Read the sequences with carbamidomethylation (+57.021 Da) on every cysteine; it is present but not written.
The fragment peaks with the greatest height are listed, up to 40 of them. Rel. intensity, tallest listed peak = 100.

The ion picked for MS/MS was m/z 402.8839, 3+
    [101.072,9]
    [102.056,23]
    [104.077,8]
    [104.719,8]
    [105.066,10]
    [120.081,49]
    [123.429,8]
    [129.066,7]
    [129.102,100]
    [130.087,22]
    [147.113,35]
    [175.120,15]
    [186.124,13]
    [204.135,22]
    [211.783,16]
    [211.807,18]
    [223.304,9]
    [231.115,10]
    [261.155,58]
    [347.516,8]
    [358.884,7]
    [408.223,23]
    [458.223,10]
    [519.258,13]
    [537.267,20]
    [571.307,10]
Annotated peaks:
147.113  y(1)
204.135  y(2)
261.155  y(3)
408.223  y(4)
537.267  y(5)
458.223  b(4)
571.307  b(5)
129.102  y(1)-H2O
130.087  y(1)-NH3
186.124  y(2)-H2O
519.258  y(5)-H2O
102.056  immonium E
120.081  immonium F
Peptide candidates:
1. AKEELVEFGGK (99%)
PTMs: none
Formula: C54H87N13O18
Calculated mass: 1205.6292 Da
Error: +0.6 ppm
Cleavages seen: 7 of 10
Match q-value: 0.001
Protein: Translation initiation factor IF-1 3 (infA3, Q0JZW8)
Organism: Cupriavidus necator
Neutral mass: 1205.630 Da
Order taken from the database: A1-E4

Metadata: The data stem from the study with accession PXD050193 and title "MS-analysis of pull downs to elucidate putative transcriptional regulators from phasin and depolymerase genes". organism=Cupriavidus necator H16. Sample conditions: strain: Re2058/pCB113 (derived from H16); material: promoter pull-down eluate from crude protein extract; medium: mineral salts medium with canola oil and urea; treatment: promoter DNA pull-down. The sample was digested using trypsin. Data were collected on Q Exactive HF. The software merged each recognised isotope cluster into one peak at charge 1.